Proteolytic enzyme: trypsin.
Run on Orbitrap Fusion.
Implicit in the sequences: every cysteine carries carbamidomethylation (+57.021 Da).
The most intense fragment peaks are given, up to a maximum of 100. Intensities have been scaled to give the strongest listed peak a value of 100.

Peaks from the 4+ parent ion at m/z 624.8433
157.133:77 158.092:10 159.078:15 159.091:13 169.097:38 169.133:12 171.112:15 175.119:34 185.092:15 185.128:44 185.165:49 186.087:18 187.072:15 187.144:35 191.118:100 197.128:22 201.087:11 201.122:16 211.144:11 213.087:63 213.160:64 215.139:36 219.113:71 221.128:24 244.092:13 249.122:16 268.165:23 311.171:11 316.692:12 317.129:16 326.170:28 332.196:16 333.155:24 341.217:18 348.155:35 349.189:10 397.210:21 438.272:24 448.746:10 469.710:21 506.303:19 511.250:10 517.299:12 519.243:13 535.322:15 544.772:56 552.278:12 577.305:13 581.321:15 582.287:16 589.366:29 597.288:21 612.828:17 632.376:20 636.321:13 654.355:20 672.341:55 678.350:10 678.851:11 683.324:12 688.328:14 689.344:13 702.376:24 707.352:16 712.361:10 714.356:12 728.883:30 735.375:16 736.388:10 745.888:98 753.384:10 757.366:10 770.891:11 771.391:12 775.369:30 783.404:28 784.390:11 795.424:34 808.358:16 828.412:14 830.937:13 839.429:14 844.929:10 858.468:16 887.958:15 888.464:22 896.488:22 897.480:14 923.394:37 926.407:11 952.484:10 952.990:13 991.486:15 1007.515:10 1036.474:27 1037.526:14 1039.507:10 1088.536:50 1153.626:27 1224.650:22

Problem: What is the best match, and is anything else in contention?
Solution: VLIPAVENAVSGNAFRPGDILTSR (very strong, 99%)

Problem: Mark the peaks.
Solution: y1 (175.119) | y5 (589.366) | y8 (858.468) | y10²⁺ (581.321) | y13²⁺ (702.376) | y14²⁺ (745.888) | y15²⁺ (795.424) | y16²⁺ (830.937) | y17²⁺ (887.958) | y18²⁺ (952.484) | b2 (213.160) | y1-NH3 (158.092) | a2 (185.165) | y17²⁺ iso1 (888.464) | y18²⁺ iso1 (952.990)
Further peaks fit a co-eluting peptide: ALFANMAGSLIEHEQIK, charge 3, m/z 624.66; its peaks: b2 (185.128) | b3 (332.196) | y4 (517.299) | y5 (654.355) | y7 (896.488) | y10 (1153.626) | y11 (1224.650)